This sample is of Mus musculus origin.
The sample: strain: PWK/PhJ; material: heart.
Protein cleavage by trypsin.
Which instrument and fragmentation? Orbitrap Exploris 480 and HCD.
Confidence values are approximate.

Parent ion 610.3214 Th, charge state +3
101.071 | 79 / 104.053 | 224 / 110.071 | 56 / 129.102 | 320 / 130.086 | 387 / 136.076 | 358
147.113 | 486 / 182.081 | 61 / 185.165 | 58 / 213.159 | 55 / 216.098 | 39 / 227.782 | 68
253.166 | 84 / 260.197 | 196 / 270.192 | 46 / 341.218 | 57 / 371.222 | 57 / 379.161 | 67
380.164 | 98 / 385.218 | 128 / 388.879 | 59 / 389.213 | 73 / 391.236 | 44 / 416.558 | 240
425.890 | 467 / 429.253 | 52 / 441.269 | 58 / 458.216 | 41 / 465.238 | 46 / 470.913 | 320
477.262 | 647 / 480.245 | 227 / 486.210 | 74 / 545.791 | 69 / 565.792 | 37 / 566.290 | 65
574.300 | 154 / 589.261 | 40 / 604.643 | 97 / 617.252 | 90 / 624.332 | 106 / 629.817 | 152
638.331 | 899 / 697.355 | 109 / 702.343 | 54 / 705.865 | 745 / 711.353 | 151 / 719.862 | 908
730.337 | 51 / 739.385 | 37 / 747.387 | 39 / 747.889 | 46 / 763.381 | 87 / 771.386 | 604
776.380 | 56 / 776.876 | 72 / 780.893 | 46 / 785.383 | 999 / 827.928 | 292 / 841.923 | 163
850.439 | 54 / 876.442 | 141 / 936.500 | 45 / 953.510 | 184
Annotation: immonium Q at 101.071 | immonium M at 104.053 | immonium H at 110.071 | y1-H2O at 129.102 | y1-NH3 at 130.086 | immonium Y at 136.076 | y1 at 147.113 | b2-NH3 at 253.166 | y2 at 260.197 | b2 at 270.192 | b6++ at 371.222 | b3 at 385.218 | y3 at 391.236 | b8++ at 477.262 | internal HGQY at 486.210 | b9++ at 545.791 | b10-NH3++ at 565.792 | b10++ at 574.300 | precursor-NH3+++ at 604.643 | b11-NH3++ at 629.817 | b11++ at 638.331 | b12-NH3++ at 711.353 | b12++ at 719.862 | y6 at 739.385 | y13-H2O++ at 771.386 | b13-H2O++ at 776.380 | b13-NH3++ at 776.876 | b13++ at 785.383 | b14++ at 841.923 | y7 at 876.442 | b8 at 953.510
Sequences that fit:
1. IRDSLRPDHGQYMIK (confidence 99%)
Share of listed intensity explained: 67%; Protein: Titin (Ttn, A2ASS6); Location: 16557-16571; Observed mass: 1827.942 Da; Order not fixed by the main ion series: I1-R2, S4-R6, P7-D8